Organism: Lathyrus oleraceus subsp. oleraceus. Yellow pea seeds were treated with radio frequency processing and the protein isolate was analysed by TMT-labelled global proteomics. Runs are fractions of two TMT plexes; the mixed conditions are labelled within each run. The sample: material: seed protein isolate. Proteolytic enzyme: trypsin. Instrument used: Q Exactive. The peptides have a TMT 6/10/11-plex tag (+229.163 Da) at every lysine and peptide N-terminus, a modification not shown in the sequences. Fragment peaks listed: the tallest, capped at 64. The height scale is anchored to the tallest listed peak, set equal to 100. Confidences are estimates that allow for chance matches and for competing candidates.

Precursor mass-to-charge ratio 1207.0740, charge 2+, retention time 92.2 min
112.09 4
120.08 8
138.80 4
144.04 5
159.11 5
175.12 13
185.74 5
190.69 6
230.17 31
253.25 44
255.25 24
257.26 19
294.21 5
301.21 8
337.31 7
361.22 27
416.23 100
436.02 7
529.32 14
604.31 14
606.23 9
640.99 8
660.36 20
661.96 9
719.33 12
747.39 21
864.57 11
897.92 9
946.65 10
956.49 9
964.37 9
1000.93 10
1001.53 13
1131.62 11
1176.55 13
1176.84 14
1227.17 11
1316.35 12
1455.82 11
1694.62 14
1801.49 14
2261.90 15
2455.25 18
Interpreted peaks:
- y1 +R, 175.12
- y3 +SV, 361.22
- y5 +QD, 604.31
- y6 +D, 719.33
- y10, 1176.55
- b1 +A, 301.21
- b2 +D, 416.23
- b3 +I, 529.32
- b4 +M, 660.36
- b5 +S, 747.39
- imm(R-NH3), 112.09
- imm(F), 120.08
- cleaved tag, 230.17
Peptide matches:
#1 ADIMSIFDDLTQDDQDSVR (confidence 0.99)
Modified residues: only the fixed ones; Calculated mass: 2412.1318 Da; Precursor error: +0.7 ppm; Explained intensity: 45%; Bonds covered: 10 of 18; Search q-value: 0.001; Protein match: Phosphatase PP2A regulatory subunit A/Splicing factor 3B subunit 1-like HEAT repeat domain-containing protein (KIW84_066139, A0A9D4WGY5)